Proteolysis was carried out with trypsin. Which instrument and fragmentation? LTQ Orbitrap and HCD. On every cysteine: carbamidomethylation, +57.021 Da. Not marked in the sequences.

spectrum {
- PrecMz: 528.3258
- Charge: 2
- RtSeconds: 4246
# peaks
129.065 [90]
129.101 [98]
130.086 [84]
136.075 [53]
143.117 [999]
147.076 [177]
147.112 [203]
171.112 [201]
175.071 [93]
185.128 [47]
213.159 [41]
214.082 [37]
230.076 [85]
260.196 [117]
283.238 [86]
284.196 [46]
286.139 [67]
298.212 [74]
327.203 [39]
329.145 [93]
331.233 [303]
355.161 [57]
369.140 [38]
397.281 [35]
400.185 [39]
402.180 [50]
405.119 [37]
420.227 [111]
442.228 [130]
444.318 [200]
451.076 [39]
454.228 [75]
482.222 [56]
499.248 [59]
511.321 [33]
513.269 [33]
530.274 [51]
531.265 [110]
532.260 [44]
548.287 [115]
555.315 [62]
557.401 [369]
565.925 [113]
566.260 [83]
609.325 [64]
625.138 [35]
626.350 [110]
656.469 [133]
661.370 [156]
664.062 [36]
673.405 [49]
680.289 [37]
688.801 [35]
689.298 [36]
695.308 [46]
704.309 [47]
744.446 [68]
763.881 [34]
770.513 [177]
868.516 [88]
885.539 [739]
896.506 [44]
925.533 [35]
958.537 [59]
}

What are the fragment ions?
a2: 143.117
y8: 885.539
y5: 557.401
y3: 331.233
y1: 147.112
b2: 171.112
y4: 444.318
y7: 770.513
y6: 656.469
IDNV internal: 442.228
y2: 260.196
y1-H2O: 129.101
DNV internal: 329.145
y8-NH3: 868.516
DN internal: 230.076
y1-NH3: 130.086
LIA internal: 298.212
b3: 286.139
b5: 499.248
b5-NH3: 482.222
IA internal: 185.128
VL internal: 213.159
b4: 400.185
NVL internal: 327.203
VLIA internal: 397.281

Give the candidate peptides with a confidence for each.
GIDNVLIAIK
Conf.: 99%